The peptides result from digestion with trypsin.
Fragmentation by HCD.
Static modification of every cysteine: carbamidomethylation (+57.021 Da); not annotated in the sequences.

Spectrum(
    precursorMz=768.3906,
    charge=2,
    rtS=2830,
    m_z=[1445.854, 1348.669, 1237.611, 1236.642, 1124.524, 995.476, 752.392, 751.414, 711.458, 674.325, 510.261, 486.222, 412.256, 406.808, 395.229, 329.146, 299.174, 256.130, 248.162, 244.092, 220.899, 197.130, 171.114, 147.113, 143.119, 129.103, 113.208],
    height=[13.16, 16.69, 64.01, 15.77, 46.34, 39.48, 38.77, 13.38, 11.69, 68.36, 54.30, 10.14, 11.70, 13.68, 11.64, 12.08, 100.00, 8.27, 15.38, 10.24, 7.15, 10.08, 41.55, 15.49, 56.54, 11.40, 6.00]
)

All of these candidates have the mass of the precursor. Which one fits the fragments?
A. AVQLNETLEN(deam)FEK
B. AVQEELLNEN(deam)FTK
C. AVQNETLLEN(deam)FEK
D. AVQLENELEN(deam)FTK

D, namely AVQLENELEN(deam)FTK. For the b and y ions, the match counts are 6 for A, 7 for B, 4 for C and 11 for D.

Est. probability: 0.98
Peak identities: {"129.10": "y1-H2O+", "143.12": "a2+", "147.11": "y1+", "171.11": "b2+", "248.16": "y2+", "299.17": "b3+", "395.23": "y3+", "412.26": "b4+", "486.22": "int. LENE", "510.26": "y4+", "674.33": "y11-H2O++", "752.39": "y6+", "995.48": "y8+", "1124.52": "y9+", "1237.61": "y10+"}